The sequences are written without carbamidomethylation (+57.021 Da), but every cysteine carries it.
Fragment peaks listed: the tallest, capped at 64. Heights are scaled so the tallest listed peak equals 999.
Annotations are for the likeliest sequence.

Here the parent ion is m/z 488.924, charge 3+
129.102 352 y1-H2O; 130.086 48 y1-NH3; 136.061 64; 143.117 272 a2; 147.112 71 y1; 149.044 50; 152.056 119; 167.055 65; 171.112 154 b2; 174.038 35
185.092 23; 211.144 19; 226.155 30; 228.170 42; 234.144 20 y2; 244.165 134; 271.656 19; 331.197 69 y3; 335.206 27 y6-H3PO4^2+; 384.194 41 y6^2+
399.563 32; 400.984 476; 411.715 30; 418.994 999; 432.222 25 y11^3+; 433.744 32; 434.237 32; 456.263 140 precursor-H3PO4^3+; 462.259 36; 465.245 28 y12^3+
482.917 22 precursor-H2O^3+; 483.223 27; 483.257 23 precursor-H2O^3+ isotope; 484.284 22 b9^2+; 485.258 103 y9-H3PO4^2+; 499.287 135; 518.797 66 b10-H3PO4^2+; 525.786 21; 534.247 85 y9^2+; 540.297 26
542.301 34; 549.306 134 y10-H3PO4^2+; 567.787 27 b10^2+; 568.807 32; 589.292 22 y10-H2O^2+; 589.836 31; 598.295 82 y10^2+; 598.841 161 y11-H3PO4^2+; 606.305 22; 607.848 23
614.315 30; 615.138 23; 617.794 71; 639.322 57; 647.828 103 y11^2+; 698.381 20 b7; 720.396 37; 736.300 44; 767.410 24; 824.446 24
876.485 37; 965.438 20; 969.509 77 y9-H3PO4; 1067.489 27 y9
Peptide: AVVKGNELRS(ph)PSK - 0.99
PTMs: phosphorylation on S10
Molecular formula: C59H106N19O22P
Calculated monoisotopic mass: 1463.7497 Da
Intensity explained: 43%
Neutral mass: 1463.750 Da
Order taken from the database: G5-E7, L8-R9

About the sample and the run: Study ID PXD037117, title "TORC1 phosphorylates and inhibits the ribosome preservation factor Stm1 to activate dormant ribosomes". Species listed for the study: Saccharomyces cerevisiae and Homo sapiens. Which instrument? Orbitrap Fusion Lumos.